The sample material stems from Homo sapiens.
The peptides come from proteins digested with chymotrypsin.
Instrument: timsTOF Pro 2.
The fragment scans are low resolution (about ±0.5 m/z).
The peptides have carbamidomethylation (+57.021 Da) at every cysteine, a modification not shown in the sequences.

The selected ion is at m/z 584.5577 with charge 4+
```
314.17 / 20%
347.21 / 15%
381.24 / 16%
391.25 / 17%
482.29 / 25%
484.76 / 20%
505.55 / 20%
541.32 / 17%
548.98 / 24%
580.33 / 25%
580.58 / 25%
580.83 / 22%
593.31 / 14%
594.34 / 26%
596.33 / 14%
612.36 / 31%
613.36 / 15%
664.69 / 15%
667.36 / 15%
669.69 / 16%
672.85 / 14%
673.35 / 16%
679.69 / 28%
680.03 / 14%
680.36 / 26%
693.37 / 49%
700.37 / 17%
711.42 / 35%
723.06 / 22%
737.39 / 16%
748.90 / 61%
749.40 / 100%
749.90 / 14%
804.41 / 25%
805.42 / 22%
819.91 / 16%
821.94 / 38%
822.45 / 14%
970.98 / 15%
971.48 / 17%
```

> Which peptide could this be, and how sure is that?
GIKPESVQPHRPTTNPNTSKF
Posterior probability: 99%
Competing matches: none

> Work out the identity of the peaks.
381.24 = y3 | 482.29 = y4 | 596.33 = y5 | 693.37 = y6 | 505.55 = y9 2+ | 700.37 = y12 2+ | 748.90 = y13 2+ | 970.98 = y17 2+ | 680.03 = y18 3+ | 612.36 = b6 | 711.42 = b7 | 821.94 = b15 2+ | 594.34 = b6-H2O | 347.21 = y6 2+ or b7-H2O 2+ | 580.33 = precursor-H2O 4+ | 613.36 = b6 isotope

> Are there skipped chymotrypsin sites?
Count: 0.